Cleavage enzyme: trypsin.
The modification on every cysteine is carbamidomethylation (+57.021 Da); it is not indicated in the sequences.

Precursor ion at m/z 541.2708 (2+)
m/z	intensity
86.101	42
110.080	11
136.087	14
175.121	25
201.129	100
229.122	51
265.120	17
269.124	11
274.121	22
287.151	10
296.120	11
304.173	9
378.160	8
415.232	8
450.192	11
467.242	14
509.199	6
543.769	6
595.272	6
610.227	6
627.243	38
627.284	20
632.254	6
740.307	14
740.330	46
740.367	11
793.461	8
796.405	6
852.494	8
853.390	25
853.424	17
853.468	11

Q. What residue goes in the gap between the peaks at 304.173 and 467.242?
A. The match is tyrosine (Y): gap 163.069, residue mass 163.063.

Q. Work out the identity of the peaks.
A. 175.121 [y1], 304.173 [y2], 467.242 [y3], 627.243 [y4], 740.330 [y5], 853.424 [y6], 229.122 [b2], 450.192 [y3-NH3], 610.227 [y4-NH3], 201.129 [a2], 274.121 [int(LC)]

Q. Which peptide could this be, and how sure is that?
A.
1. DLILCYER, probability 0.99

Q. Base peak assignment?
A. m/z 201.129 is labelled a2, which refers to the first 2 residues (DL), charge 1+, minus CO.

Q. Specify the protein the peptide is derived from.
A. O-antigen ligase family protein (DB721_04875, A0A7Z6X6W9, Helicobacter pylori), residues 334 to 341; number of other genes with the same peptide: 39.

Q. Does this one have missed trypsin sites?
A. Count: 0.

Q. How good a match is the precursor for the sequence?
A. Theoretical m/z 541.2710; mass error -0.3 ppm.